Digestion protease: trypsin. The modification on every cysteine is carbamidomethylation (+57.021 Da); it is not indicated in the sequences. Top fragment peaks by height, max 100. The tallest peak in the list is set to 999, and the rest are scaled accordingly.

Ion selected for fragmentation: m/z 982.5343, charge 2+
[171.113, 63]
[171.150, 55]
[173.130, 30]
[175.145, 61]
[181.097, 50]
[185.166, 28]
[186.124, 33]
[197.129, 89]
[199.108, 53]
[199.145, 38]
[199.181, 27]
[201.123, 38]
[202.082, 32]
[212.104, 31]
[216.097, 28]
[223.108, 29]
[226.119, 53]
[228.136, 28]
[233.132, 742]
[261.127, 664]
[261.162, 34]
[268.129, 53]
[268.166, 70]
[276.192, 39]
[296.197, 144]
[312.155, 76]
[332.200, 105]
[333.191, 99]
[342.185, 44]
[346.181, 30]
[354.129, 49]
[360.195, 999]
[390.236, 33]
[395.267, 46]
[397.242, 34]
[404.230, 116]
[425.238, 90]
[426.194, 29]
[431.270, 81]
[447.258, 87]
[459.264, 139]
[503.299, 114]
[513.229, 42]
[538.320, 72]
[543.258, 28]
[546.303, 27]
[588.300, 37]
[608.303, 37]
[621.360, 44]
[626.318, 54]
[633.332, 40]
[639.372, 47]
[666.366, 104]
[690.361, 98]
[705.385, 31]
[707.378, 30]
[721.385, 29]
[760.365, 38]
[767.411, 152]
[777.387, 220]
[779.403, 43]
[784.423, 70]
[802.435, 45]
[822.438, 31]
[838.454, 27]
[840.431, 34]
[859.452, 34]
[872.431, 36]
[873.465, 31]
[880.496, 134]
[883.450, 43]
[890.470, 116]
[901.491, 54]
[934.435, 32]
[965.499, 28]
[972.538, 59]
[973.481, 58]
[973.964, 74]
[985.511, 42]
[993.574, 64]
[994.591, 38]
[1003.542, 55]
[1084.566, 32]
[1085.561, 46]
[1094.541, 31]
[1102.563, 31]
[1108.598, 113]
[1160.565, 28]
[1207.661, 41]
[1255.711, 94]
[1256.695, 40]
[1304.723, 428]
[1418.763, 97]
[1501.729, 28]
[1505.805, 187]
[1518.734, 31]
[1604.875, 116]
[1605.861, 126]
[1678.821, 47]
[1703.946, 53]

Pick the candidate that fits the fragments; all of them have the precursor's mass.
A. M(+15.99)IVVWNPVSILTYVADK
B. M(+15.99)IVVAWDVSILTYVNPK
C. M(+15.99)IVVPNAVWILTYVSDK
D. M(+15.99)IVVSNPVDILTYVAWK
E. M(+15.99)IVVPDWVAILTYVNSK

Answer: D
Matches among the b and y ions: 6 for A, 7 for B, 6 for C, 19 for D and 7 for E.

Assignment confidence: high
Ions assigned: b3 = 360.195; a2 = 233.132; b2 = 261.127; y11 = 1304.723; y13 = 1505.805; y6 = 767.411; b3-CH4SO = 296.197; b4 = 459.264; y7 = 880.496; y3 = 404.230; y14 = 1604.875; y4 = 503.299; y9 = 1108.598; a3 = 332.200; y5 = 666.366; y2 = 333.191; y12 = 1418.763; internal PVDI = 425.238; b2-CH4SO = 197.129; a4 = 431.270; internal PVD = 312.155; y8 = 993.574; internal VA = 171.113; internal VV-CO = 171.150; y15 = 1703.946; internal PVDILT = 639.372; b4-CH4SO = 395.267; b3-H2O = 342.185; y10 = 1207.661; internal VV = 199.145; b10 = 1084.566; internal SN = 202.082; internal NP = 212.104; b8-H2O = 838.454; b5 = 546.303